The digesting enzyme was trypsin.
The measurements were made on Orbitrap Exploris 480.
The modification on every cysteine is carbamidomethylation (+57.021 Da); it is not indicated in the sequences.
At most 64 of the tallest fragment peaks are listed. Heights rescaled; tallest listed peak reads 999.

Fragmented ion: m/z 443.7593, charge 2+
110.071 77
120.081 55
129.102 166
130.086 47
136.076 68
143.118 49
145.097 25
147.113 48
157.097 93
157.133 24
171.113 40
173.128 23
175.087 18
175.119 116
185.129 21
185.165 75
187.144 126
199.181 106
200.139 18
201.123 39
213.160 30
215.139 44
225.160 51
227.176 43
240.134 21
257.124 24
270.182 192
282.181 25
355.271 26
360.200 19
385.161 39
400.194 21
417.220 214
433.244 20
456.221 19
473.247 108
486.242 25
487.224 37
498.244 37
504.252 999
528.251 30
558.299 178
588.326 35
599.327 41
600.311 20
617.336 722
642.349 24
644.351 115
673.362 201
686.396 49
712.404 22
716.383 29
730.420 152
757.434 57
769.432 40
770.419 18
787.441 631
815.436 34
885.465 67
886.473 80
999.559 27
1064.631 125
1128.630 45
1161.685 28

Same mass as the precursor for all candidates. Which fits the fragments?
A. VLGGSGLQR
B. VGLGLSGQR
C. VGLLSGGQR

Choose C, VGLLSGGQR. Matched b and y fragment ions: 6 for A, 8 for B and 10 for C.

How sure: secure
What each peak is: 129.102 a2, 143.118 int. GL-CO, 157.097 b2, 171.113 int. GL, 173.128 int. LS-CO, 175.119 y1, 199.181 int. LL-CO, 201.123 int. LS, 227.176 int. LL, 270.182 b3, 360.200 y3, 400.194 y4-NH3, 417.220 y4, 486.242 y5-H2O, 487.224 y5-NH3, 504.252 y5, 599.327 y6-H2O, 600.311 y6-NH3, 617.336 y6, 712.404 b8, 730.420 y7, 769.432 y8-H2O, 770.419 y8-NH3, 787.441 y8